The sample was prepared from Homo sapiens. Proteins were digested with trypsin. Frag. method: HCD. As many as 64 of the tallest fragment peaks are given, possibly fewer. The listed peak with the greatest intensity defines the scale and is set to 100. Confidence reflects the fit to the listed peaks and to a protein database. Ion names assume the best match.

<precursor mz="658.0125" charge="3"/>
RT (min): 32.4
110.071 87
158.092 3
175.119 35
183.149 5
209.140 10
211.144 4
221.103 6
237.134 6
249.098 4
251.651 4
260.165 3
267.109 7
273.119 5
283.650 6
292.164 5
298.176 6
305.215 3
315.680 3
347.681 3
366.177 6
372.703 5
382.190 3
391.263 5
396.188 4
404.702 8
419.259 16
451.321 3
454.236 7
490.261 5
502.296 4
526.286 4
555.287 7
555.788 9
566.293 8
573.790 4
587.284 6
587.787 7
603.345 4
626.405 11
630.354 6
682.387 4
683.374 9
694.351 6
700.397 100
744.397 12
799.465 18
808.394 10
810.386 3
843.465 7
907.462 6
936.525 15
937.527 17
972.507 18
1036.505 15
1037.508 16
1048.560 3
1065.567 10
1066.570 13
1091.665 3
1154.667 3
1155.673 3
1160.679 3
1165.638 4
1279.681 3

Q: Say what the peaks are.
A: 175.119 [y1 +R]; 490.261 [y4 +SLD]; 603.345 [y5 +L]; 700.397 [y6 +P]; 799.465 [y7 +V]; 936.525 [y8 +H]; 1065.567 [y9 +E]; 419.259 [b1 +[TMTpro]-N]; 566.293 [b2 +M[Oxidation]]; 694.351 [b3 +Q]; 808.394 [b4 +N]; 907.462 [b5 +V]; 1036.505 [b6 +E]; 587.284 [b7 2+ +H]; 158.092 [y1-NH3]; 273.119 [y2-NH3]; 682.387 [y6-H2O]; 683.374 [y6-NH3]; 502.296 [b2-CH4SO]; 630.354 [b3-CH4SO]; 744.397 [b4-CH4SO]; 843.465 [b5-CH4SO]; 972.507 [b6-CH4SO]; 391.263 [a1]; 183.149 [internal-PL-CO]; 209.140 [internal-HV-CO]; 211.144 [internal-PL]; 237.134 [internal-HV]; 249.098 [internal-EH-H2O]; 267.109 [internal-EH]; 298.176 [internal-PLS]; 366.177 [internal-VEH]; 526.286 [internal-PLSLD]; 110.071 [immonium H]; 305.215 [whole tag]; 587.787 [b7 2+ M+1]; 937.527 [y8 M+1]; 1037.508 [b6 M+1]; 1066.570 [y9 M+1]

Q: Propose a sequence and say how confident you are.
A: [TMTpro]-NM[Oxidation]QNVEHVPLSLDR, confident

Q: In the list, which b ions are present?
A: b1, b2, b3, b4, b5, b6 and b7.

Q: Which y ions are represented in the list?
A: y1, y4, y5, y6, y7, y8 and y9.